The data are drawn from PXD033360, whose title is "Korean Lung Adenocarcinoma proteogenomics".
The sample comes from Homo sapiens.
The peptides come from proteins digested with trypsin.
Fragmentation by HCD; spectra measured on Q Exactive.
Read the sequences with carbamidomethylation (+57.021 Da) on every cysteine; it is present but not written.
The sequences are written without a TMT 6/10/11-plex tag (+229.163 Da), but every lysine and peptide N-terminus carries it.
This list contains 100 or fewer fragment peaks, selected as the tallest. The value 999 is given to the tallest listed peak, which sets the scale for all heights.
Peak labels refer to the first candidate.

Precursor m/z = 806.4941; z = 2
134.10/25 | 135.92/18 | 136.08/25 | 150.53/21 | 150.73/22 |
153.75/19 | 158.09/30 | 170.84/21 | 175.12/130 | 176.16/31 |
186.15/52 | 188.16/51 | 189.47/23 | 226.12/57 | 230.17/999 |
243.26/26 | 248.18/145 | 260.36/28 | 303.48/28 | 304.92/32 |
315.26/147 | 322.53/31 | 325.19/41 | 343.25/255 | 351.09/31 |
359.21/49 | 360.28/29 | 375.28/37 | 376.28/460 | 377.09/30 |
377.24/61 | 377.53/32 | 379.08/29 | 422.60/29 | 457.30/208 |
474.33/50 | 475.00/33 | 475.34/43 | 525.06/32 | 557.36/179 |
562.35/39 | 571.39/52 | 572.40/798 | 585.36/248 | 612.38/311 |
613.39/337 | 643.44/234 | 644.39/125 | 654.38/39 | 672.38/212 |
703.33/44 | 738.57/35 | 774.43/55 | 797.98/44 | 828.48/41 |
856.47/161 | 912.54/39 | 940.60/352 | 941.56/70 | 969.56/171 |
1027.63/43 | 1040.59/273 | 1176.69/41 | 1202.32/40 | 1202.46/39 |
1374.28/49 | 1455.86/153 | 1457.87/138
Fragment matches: {"230.17": "cleaved tag", "315.26": "a1", "343.25": "b1", "376.28": "y1", "457.30": "b2", "475.34": "y2", "557.36": "a3", "572.40": "y3", "585.36": "b3", "643.44": "y4", "644.39": "a4", "654.38": "b4-H2O", "672.38": "b4", "797.98": "precursor-NH3²⁺", "828.48": "a6", "856.47": "b6", "940.60": "y7", "941.56": "a7", "969.56": "b7", "1027.63": "y8", "1040.59": "b8"}
Sequences that fit:
#1 LNQSPSLAPVK [secure, 99%]
Formula: C67[13C]8H128N16[15N]2O20
Monoisotopic mass: 1610.9761 Da
Matched intensity: 66%
Bond coverage: 9 of 10
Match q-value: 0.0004
Protein: Activity-dependent neuroprotector homeobox protein (ADNP, Q9H2P0)
Taxon: Homo sapiens
Measured neutral mass: 1610.974 Da
Order taken from the database: P5-S6